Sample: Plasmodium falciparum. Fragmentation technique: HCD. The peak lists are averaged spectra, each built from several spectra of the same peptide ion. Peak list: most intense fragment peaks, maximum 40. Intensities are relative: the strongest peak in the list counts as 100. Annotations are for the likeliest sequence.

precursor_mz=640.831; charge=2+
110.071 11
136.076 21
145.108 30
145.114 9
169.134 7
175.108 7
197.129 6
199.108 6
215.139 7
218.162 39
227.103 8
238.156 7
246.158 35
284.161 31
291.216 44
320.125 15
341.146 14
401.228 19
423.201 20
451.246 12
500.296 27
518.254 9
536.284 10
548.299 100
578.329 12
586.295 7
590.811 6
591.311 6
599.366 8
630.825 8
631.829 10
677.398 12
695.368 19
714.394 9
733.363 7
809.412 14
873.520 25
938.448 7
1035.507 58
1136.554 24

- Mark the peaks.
  548.299  y3
1035.507  y7
291.216  y1
218.162  a1
246.158  b1
145.108  cleaved tag
695.368  y4
341.146  internal PEN
809.412  y5
451.246  y2
631.829  parent-H2O++
518.254  y7++
227.103  internal PE
938.448  y6
586.295  b4
733.363  b5
199.108  internal PE-CO

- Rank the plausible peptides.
  (+144.10)-TPENFPC(+57.02)K(+144.10) 99%